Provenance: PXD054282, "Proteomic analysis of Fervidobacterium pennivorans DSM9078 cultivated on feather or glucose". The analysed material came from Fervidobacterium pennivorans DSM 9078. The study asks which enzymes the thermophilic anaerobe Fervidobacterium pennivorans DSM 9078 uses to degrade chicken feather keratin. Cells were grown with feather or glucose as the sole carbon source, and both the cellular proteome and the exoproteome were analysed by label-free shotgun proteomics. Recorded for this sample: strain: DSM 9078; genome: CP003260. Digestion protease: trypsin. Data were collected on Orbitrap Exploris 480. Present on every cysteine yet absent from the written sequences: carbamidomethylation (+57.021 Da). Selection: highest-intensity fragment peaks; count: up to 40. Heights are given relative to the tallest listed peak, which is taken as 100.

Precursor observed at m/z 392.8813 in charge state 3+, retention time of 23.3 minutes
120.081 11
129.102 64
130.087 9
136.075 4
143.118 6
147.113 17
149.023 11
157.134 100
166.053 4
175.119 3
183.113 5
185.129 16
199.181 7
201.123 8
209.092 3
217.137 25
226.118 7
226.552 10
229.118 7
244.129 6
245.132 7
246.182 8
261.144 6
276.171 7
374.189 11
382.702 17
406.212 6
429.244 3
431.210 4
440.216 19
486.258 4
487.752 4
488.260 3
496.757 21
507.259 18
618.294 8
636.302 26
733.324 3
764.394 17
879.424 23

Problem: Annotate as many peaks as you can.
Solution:
ion	m/z
y1	147.113
y2	246.182
y3	406.212
y4	507.259
y5	636.302
y6	764.394
y6++	382.702
y7	879.424
y7++	440.216
y8++	496.757
b2	185.129
y1-H2O	129.102
y1-NH3	130.087
y5-H2O	618.294
y6-NH3++	374.189
y7-H2O++	431.210
y8-H2O++	487.752
a2	157.134
int. LD-CO	201.123
int. LD	229.118
int. DK	244.129
int. LDKE	486.258

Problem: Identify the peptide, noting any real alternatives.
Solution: AILDKETCVK - confident

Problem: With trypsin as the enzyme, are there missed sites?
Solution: 1, after K5.

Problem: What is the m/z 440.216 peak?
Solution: You are looking at y7++ at m/z 440.216, which corresponds to the last 7 residues (DKETCVK), charge 2+.

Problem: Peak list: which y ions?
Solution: y1, y2, y3, y4, y5, y6, y7 and y8.